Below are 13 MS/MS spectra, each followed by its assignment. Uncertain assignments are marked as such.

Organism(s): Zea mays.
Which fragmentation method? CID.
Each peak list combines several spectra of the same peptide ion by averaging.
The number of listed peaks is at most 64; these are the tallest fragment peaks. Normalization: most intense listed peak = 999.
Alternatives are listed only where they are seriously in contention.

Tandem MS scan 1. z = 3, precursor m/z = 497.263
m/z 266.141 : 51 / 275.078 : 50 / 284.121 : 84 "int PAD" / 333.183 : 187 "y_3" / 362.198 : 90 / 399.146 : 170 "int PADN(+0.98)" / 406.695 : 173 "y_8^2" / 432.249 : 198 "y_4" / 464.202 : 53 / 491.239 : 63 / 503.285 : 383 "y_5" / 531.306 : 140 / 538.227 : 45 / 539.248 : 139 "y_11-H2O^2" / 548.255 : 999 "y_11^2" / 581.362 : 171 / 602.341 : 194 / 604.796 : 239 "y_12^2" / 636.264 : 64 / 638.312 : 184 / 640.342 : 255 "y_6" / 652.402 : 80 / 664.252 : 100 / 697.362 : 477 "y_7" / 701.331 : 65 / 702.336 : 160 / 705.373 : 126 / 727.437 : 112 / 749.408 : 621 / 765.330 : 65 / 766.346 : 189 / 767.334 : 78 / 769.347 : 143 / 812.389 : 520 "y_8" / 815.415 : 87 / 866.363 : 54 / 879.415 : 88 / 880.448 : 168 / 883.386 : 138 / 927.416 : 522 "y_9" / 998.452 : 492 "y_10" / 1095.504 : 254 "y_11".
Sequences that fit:
  APIIPADN(+0.98)GHAVSAR | confident
PTMs: deamidation on N8
Theoretical neutral mass: 1488.7685 Da
Matched intensity: 60%
Residues the ladder does not order: A1-I3, S13-R15

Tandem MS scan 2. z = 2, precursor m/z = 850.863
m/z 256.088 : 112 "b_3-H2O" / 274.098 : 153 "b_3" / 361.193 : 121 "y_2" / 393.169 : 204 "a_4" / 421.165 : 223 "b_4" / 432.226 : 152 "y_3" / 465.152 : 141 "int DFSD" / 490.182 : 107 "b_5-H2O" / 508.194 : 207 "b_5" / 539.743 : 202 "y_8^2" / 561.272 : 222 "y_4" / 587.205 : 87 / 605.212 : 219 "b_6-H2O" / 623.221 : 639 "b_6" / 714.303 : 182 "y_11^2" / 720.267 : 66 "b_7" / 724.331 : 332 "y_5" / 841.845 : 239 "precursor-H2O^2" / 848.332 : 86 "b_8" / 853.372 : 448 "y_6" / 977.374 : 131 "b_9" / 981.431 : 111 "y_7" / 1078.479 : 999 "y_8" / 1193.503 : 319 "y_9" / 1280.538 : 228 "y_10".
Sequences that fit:
  ASDFSDPQEYEAWR | confident
PTMs: none
Theoretical neutral mass: 1699.7114 Da
Matched intensity: 99%
Residues the ladder does not order: A1-D3, W13-R14

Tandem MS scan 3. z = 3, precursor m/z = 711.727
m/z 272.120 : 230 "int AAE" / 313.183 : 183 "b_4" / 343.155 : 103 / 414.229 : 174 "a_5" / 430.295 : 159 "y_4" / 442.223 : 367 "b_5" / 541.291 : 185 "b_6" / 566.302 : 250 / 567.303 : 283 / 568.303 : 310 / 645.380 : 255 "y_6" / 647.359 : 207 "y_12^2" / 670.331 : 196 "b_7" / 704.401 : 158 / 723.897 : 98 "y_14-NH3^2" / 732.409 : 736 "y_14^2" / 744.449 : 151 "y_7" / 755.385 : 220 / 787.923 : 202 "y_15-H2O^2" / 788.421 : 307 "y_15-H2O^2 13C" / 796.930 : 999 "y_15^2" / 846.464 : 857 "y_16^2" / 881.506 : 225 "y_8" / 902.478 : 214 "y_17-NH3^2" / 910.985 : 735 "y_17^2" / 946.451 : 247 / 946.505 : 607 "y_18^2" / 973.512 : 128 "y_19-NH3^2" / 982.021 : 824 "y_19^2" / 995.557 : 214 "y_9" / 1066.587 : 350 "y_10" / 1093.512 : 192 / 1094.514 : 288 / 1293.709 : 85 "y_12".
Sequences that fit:
  AVAAEVEGLNIANHVSQLIGK | confident
PTMs: none
Theoretical neutral mass: 2132.1590 Da
Matched intensity: 81%
Residues the ladder does not order: A1-V2, G8-L9, N10-I11, S16-Q17, L18-K21

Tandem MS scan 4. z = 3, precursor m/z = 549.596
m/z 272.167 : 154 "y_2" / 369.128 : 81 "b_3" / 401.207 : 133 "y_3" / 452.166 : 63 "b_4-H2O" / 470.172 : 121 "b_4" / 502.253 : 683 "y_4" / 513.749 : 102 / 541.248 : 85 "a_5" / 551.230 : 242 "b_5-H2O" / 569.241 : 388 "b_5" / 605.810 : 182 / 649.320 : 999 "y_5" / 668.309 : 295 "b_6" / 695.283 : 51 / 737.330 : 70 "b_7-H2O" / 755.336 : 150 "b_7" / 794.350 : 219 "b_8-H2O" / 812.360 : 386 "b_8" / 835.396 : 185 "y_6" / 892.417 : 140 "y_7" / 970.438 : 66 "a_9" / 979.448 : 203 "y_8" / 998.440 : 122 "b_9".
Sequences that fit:
  C(+57.02)HATVVSGWFTEPR | confident
PTMs: carbamidomethylation on C1
Theoretical neutral mass: 1645.7671 Da
Matched intensity: 93%
Residues the ladder does not order: C1-A3, P13-R14

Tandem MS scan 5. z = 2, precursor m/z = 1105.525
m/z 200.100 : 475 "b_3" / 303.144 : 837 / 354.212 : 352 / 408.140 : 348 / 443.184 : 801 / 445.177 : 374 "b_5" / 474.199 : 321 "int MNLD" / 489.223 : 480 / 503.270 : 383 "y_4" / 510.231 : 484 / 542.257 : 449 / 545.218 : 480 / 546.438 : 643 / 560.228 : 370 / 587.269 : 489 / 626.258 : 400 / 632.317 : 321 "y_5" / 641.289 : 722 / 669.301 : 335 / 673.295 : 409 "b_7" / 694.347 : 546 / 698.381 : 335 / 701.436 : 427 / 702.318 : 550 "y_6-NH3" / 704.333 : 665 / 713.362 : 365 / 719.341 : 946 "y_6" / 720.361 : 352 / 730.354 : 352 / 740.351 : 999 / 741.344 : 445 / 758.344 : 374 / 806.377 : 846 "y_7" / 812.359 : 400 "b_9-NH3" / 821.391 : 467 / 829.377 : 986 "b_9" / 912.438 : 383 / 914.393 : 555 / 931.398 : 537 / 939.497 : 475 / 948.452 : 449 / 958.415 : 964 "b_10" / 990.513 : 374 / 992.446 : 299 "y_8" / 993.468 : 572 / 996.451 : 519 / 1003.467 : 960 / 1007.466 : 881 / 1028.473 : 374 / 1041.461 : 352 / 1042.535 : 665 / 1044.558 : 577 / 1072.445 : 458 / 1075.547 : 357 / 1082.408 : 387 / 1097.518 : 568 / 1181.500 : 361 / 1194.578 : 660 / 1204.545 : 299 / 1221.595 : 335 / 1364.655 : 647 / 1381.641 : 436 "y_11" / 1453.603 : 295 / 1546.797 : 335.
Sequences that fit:
  AAGMNLDGVEFLWSSEEINK | confident
PTMs: none
Theoretical neutral mass: 2209.0361 Da
Matched intensity: 24%
Residues the ladder does not order: A1-G3, M4-N5, L6-D7, G8-V9, F11-L12, E17-K20

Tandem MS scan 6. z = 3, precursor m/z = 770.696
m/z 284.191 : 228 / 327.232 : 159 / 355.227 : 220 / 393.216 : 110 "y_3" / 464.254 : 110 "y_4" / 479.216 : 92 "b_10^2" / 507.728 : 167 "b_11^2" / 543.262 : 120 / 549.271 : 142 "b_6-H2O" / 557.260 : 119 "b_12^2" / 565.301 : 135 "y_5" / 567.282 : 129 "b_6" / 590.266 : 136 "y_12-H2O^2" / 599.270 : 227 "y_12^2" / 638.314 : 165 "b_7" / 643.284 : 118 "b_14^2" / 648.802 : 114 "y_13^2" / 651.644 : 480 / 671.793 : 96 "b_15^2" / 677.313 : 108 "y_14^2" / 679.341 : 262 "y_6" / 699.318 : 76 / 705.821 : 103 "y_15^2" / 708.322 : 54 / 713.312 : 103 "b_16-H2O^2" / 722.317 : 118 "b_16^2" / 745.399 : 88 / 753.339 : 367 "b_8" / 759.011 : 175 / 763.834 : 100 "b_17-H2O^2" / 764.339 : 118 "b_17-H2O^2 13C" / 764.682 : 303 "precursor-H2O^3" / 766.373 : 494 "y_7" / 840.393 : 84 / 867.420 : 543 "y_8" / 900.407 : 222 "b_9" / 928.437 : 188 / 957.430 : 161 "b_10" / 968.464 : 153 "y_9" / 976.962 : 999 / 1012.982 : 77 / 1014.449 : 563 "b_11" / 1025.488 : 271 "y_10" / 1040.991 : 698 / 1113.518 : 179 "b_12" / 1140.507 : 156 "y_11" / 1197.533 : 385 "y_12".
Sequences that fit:
  AHTASVADFGGVGDGTTSNTAAFR | confident
PTMs: none
Theoretical neutral mass: 2309.0673 Da
Matched intensity: 64%
Residues the ladder does not order: A1-V6, A22-R24

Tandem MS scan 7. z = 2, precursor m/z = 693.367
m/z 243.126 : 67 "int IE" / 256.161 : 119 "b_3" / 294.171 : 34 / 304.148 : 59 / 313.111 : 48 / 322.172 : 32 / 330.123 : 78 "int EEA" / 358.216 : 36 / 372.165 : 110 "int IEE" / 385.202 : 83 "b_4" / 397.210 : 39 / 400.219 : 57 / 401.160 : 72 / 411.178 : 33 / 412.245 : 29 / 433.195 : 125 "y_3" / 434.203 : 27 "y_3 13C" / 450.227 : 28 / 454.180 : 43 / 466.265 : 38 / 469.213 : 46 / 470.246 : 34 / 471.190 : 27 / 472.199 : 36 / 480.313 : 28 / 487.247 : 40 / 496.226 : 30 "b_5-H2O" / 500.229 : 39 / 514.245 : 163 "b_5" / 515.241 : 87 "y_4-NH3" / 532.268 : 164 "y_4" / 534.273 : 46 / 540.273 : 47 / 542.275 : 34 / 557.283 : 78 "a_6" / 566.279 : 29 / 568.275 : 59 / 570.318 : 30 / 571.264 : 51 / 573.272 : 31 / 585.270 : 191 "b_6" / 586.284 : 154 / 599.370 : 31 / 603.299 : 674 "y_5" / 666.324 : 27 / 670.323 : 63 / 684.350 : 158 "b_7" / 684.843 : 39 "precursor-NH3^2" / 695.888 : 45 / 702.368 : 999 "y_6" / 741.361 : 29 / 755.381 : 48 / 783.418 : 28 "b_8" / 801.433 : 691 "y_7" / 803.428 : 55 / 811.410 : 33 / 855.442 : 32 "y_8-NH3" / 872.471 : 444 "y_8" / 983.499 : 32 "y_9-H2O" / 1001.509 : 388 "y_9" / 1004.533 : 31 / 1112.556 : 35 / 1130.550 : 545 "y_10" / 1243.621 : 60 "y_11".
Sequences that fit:
  AAIEEAVVAVEER | confident
PTMs: none
Theoretical neutral mass: 1384.7198 Da
Matched intensity: 76%
Residues the ladder does not order: E11-R13

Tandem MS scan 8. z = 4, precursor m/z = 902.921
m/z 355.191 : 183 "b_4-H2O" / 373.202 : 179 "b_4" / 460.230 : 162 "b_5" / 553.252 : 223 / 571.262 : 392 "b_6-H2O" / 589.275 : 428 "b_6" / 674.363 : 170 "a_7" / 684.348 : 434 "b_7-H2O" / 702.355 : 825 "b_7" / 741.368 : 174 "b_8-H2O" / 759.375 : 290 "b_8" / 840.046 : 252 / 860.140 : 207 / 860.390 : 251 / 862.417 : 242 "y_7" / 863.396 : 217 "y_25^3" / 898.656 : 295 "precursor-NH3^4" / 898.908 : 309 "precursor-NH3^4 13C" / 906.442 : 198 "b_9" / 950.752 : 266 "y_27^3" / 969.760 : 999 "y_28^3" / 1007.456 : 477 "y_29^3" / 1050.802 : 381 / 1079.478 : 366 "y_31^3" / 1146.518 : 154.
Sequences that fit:
  ATSLSELGFDAGDASSGFFRPVSGDSSTPTSQHHR | possible

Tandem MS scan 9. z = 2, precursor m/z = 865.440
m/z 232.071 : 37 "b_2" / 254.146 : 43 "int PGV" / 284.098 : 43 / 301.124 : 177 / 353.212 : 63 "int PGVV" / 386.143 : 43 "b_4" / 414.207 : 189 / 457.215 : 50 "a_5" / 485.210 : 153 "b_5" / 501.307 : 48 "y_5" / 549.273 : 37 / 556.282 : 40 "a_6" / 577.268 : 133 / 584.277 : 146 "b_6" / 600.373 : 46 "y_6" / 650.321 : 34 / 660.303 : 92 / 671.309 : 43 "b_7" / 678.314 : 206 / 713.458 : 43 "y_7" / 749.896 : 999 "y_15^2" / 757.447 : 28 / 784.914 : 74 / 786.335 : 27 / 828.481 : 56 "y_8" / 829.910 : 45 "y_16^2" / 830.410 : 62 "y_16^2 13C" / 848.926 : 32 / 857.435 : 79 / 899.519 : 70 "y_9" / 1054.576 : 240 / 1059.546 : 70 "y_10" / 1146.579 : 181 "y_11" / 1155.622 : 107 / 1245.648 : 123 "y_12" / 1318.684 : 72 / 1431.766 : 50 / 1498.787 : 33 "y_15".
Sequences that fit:
  AC(+57.02)PGVVSC(+57.02)ADIVALAAR | confident
PTMs: carbamidomethylation on C2 and carbamidomethylation on C8
Theoretical neutral mass: 1728.8651 Da
Matched intensity: 60%
Residues the ladder does not order: P3-G4, A13-R17

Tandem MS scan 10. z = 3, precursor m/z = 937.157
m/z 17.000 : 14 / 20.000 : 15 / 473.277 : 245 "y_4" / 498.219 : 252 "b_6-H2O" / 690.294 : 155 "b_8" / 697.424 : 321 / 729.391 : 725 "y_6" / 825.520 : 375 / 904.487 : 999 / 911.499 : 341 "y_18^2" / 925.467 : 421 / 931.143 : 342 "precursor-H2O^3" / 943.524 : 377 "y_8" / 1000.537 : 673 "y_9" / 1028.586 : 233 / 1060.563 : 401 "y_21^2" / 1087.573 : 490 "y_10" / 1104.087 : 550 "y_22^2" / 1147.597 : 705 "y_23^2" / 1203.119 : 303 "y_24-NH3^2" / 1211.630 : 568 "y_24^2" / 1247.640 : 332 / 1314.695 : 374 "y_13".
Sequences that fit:
  AASSAQSSGQILHGTVGGLSGTLQQVQAR | probable
PTMs: none
Theoretical neutral mass: 2808.4478 Da
Matched intensity: 71%
Residues the ladder does not order: A1-A5, G9-I11, L12-V16, G17-L19, T22-L23, V26-R29

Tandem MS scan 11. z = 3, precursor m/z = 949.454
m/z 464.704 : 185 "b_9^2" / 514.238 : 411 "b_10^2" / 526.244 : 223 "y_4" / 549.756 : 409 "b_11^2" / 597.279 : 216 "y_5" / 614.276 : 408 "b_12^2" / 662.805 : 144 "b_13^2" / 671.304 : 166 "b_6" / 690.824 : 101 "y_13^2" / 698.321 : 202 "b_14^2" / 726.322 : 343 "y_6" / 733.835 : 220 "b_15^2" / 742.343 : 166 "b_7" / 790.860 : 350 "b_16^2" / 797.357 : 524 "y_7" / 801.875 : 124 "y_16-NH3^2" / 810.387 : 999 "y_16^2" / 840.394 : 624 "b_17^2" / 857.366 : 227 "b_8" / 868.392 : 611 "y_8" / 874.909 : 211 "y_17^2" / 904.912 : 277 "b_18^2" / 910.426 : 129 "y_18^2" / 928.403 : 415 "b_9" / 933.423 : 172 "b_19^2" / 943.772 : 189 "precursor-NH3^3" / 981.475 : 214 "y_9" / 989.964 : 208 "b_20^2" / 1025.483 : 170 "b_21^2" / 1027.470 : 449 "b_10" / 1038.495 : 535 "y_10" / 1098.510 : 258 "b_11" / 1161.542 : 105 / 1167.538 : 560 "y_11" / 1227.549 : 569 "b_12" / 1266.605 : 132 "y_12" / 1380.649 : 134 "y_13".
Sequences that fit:
  AHYDALADAVAEPAANVEGLAAEASEYK | confident
PTMs: none
Theoretical neutral mass: 2845.3406 Da
Matched intensity: 99%
Residues the ladder does not order: A1-L6, S25-K28

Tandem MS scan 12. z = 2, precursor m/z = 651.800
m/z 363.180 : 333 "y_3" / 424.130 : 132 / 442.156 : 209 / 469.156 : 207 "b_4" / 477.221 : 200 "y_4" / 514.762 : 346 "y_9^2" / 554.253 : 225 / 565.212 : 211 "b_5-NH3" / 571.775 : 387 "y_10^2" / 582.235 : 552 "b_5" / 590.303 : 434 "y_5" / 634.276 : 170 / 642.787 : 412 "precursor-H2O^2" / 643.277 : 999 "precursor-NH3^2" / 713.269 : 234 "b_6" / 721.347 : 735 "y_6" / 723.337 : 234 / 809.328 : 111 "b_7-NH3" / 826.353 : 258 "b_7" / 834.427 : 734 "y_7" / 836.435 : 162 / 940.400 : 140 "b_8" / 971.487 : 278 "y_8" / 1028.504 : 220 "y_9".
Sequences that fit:
  C(+57.02)NGHLMLNSEK | confident
PTMs: carbamidomethylation on C1
Theoretical neutral mass: 1301.5856 Da
Matched intensity: 86%
Residues the ladder does not order: S9-K11

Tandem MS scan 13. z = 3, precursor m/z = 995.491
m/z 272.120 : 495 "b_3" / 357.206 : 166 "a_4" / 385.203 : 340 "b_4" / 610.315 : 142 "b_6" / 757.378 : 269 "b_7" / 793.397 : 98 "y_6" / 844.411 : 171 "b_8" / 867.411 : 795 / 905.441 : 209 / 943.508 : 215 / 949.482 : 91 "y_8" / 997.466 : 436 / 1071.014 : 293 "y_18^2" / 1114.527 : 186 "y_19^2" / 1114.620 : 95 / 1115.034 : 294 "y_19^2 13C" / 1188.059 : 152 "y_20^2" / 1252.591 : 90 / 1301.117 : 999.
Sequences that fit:
  AAELPQFSPDIC(+57.02)IIESTYGVQQHQPR | probable
PTMs: carbamidomethylation on C12
Theoretical neutral mass: 2983.4498 Da
Matched intensity: 49%
Residues the ladder does not order: A1-E3, P5-Q6, P9-Y18, G19-V20, Q21-R26